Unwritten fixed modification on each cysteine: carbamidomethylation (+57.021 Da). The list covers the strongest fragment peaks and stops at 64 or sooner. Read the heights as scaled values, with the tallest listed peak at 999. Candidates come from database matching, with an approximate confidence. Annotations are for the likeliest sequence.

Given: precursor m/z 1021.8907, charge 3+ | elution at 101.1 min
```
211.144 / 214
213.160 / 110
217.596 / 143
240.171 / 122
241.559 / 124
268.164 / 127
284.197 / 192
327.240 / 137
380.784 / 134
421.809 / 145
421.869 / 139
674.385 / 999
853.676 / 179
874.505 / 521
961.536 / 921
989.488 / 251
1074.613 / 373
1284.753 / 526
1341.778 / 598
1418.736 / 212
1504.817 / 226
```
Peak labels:
- int. PL, 211.144
- b2, 213.160
- int. GPL, 268.164
- b3, 284.197
- y6, 674.385
- y8, 874.505
- y9, 961.536
- y10, 1074.613
- y12, 1284.753
- y13, 1341.778
Putative peptide: LVAAPLFELYDNAAAYGPLISSLPTTLSR [fairly high, 90%]
Mods: none; Formula: C142H223N33O42; Calculated mass: 3062.6328 Da; Matched intensity: 72%; Bonds covered: 8 of 28; Order taken from the database: L1-V2, A4-Y16, P18-L19, S22-L23, P24-R29

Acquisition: Proteolytic enzyme: trypsin. Fragmented by HCD.